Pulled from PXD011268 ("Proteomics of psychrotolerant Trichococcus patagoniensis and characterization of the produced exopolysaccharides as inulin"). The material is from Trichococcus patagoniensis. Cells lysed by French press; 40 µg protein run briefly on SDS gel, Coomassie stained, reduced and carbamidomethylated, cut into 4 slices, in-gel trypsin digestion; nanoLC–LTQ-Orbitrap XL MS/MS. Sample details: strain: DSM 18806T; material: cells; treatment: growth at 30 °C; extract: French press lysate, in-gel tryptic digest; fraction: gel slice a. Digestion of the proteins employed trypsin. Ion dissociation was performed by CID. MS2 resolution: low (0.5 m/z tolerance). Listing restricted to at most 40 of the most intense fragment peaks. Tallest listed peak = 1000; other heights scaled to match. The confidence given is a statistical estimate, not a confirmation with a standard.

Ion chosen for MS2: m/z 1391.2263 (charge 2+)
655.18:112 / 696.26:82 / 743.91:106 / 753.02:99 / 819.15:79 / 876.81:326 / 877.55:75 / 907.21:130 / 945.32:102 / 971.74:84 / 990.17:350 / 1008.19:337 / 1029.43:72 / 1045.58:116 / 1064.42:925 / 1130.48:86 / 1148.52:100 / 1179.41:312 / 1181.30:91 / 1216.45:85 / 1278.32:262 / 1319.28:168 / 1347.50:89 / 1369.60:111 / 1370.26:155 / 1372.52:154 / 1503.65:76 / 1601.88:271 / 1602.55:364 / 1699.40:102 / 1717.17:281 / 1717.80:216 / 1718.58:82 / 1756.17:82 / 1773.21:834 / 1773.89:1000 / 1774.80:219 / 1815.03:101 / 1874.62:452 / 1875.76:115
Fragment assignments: y9 at 1064.42, y10 at 1179.41, y11 at 1278.32, y12++ at 696.26, y16 at 1773.89, y17 at 1874.62, b8 at 907.21, b9 at 1008.19, b12 at 1319.28, b14 at 1503.65, b15 at 1602.55, b16 at 1717.80, b9-H2O at 990.17, b13-H2O at 1372.52, y16 isotope at 1774.80, y17 isotope at 1875.76
ID: YPLADYALTPDVAIVDPQFVYSVPK (90%)
Molecular formula: C133H197N27O38
Calculated mass: 2780.4313 Da
Protein: Aldehyde-alcohol dehydrogenase (C8U37_1337, A0A2T5I843)
Residues: 628-652
Residues whose order the peaks leave open: Y1-L8, P10-V12, P17-K25